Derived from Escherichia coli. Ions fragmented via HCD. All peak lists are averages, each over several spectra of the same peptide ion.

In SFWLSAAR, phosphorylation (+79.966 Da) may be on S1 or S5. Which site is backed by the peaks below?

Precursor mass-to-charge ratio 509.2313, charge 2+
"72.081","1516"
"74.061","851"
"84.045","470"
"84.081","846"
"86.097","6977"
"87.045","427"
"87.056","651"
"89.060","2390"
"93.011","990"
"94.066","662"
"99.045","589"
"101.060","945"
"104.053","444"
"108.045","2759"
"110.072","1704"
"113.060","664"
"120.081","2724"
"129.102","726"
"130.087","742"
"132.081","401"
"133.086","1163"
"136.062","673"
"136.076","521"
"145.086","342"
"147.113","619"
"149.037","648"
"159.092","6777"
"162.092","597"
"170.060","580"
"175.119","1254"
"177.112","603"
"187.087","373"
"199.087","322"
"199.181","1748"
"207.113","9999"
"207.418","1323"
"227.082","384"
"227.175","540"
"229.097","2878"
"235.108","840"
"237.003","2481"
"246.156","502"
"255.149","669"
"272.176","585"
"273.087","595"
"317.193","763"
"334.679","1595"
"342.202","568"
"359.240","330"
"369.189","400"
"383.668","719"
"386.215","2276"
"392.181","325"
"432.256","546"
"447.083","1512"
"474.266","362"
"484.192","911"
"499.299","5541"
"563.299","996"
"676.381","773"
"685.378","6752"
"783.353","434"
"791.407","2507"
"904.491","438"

S5 fits b2 at 235.108, y4 at 484.192 and y6 at 783.353; the alternative, S1, fails to. The modified residue is S5: SFWLS[+79.9663]AAR.

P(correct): 99%
Explained peaks: {"y1": 175.12, "y2": 246.16, "y3": 317.19, "y4": 484.19, "y6": 783.35, "y6++": 392.18, "b2": 235.11, "y4-H3PO4": 386.22, "y5-H3PO4": 499.30, "y6-H3PO4": 685.38, "y6-NH3++": 383.67, "a2": 207.11, "imm L/I": 86.10, "imm F": 120.08, "imm W": 159.09}